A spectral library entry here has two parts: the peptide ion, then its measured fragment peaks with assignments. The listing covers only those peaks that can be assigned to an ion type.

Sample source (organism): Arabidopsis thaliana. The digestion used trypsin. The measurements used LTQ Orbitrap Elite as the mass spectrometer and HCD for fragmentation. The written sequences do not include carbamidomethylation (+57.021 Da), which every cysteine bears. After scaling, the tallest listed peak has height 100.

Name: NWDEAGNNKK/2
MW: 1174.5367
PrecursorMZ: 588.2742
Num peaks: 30
102.06 5 imm(E)
129.10 39 y1-H2O
130.09 9 y1-NH3
147.11 21 y1
159.09 68 imm(W)
172.07 6 GN internal
217.08 4 DE-CO internal
243.15 11 NK internal
245.08 8 DE internal
257.20 4 y2-H2O
273.13 100 a2
275.21 12 y2
283.12 7 b2-H2O
284.10 19 b2-NH3
301.13 17 b2
302.12 5 WD internal
316.12 5 DEA internal
389.25 12 y3
399.13 3 b3-NH3
416.16 3 b3
503.29 6 y4
522.75 4 y9-NH3^2+
543.29 8 y5-NH3
560.32 19 y5
631.35 22 y6
742.39 6 y7-H2O
743.38 7 y7-NH3
760.40 16 y7
858.40 9 y8-NH3
875.42 37 y8
Probability: 99%

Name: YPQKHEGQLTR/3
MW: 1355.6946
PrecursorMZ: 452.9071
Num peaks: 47
101.07 3 imm(Q)
102.05 2 imm(E)
110.07 9 imm(H)
136.08 100 imm(Y)
158.09 2 y1-NH3
175.12 13 y1
186.09 2 GQ internal
198.12 7 PQ-CO internal
215.14 1 LT internal
226.12 16 PQ internal
233.13 4 a2
249.10 1 HE-H2O internal
257.16 2 QK internal
259.14 4 b4^2+
261.12 1 b2
266.16 1 KH internal
267.11 5 HE internal
276.17 9 y2
297.12 2 EGQ-H2O internal
315.13 1 EGQ internal
354.21 4 PQK internal
372.22 1 y3-NH3
389.25 10 y3
398.55 9 y10^3+
412.21 2 y7-NH3^2+
420.72 18 y7^2+
476.26 1 y8-NH3^2+
484.77 6 y8^2+
500.29 2 y4-NH3
517.31 5 y4
523.26 1 QKHE internal
539.79 8 y9-H2O^2+
540.29 12 y9-NH3^2+
548.80 3 y9^2+
557.30 3 y5-NH3
574.33 28 y5
588.81 1 y10-NH3^2+
597.32 7 y10^2+
620.32 1 PQKHE internal
685.36 3 y6-H2O
686.35 2 y6-NH3
703.37 26 y6
823.41 3 y7-NH3
840.43 33 y7
951.50 1 y8-NH3
968.53 12 y8
1096.59 2 y9
Probability: 90%